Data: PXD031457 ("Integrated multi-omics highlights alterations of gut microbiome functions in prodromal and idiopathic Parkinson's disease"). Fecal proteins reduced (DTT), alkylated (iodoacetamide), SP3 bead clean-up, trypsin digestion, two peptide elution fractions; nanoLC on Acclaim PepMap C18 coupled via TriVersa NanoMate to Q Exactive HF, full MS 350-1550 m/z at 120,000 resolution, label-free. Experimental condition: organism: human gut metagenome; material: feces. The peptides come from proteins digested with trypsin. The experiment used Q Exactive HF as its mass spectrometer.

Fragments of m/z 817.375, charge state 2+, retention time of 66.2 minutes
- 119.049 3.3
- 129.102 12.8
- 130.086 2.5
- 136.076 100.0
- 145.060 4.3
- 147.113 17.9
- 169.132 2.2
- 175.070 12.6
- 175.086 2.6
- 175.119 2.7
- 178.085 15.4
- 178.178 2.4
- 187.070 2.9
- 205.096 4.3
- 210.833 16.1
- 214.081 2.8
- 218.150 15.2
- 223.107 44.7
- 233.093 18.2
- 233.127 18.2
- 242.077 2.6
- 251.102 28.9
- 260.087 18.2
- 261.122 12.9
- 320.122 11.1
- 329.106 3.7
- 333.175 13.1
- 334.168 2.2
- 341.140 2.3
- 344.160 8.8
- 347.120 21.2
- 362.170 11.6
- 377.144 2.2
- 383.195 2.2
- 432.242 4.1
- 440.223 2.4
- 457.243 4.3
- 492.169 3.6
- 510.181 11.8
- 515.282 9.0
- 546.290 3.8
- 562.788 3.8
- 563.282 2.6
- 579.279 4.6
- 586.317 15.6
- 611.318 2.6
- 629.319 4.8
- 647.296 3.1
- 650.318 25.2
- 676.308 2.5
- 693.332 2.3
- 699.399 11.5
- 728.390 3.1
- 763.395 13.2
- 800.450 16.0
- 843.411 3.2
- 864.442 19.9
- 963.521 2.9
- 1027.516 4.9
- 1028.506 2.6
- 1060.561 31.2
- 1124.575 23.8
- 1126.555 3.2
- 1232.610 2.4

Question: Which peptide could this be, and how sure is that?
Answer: YSSGDPYTLAM[+15.9949]VDAK (firm)

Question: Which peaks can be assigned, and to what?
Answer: 129.102 y1-H2O+ | 130.086 y1-NH3+ | 136.076 imm(Y) | 145.060 internal SG | 147.113 y1+ | 175.070 internal SS | 187.070 internal DA | 218.150 y2+ | 223.107 a2+ | 233.093 b2-H2O+ | 233.127 internal PY-CO | 242.077 internal SGD-H2O | 251.102 b2+ | 260.087 internal SGD | 261.122 internal PY | 320.122 b3-H2O+ | 333.175 y3+ | 344.160 internal PYT-H2O | 347.120 internal SSGD | 362.170 internal PYT | 377.144 b4-H2O+ | 432.242 y4+ | 492.169 b5-H2O+ | 510.181 b5+ | 515.282 y5-CH4SO+ | 546.290 internal PYTLA | 562.788 y10++ | 579.279 y5+ | 586.317 y6-CH4SO+ | 650.318 y6+ | 699.399 y7-CH4SO+ | 763.395 y7+ | 800.450 y8-CH4SO+ | 864.442 y8+ | 1027.516 y9+ | 1060.561 y10-CH4SO+ | 1124.575 y10+ | 1232.610 y12-CH4SO+